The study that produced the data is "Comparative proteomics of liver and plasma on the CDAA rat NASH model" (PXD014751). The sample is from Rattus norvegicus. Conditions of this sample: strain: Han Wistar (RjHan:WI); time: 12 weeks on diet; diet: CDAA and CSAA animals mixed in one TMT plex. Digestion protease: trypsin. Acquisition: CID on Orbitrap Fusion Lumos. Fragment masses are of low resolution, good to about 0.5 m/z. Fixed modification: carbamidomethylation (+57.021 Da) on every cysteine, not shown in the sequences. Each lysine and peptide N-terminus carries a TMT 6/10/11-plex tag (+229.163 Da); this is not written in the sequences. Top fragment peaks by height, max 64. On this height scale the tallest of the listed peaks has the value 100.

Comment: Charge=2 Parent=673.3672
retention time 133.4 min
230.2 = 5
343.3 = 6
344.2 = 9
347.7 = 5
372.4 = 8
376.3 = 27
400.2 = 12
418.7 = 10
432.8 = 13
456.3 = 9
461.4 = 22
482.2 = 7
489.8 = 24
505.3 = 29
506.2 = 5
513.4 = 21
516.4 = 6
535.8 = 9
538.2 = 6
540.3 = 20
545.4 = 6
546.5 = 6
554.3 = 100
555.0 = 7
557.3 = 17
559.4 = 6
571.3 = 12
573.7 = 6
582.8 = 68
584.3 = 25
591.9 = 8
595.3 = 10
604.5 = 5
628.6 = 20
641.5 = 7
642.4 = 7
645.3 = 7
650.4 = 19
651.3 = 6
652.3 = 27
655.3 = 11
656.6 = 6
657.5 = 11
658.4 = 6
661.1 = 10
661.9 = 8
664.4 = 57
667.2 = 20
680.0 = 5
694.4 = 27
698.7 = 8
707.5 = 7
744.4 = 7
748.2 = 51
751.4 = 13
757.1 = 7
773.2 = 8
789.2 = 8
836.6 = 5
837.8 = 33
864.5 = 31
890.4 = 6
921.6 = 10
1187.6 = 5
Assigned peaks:
y5 482.2
y6 +L 595.3
y7 +G 652.3
y8 +H 789.2
y9 +T 890.4
b1 +L 343.3
b2 +I 456.3
b3 +T 557.3
b4 +H 694.4
b5 +G 751.4
b5(2+) 376.3
b6 +L 864.5
b6(2+) 432.8
b7 +G 921.6
b7(2+) 461.4
b8(2+) +G 489.8
b9(2+) +E 554.3
b10(2+) +G 582.8
b3-NH3 540.3
a6 836.6
p-H2O(2+) 664.4
Candidate: LITHGLGGEGY
Probability: 99%
Modified residues: only the fixed ones
Molecular formula: C58[13C]4H97N14[15N]O18
Monoisotopic mass: 1344.7241 Da
Intensity explained: 52%
Bond coverage: 10 of 10
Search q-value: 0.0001
Taxon: Rattus norvegicus
Peptide ends: one end was not made by the enzyme
Residues the ladder does not order: none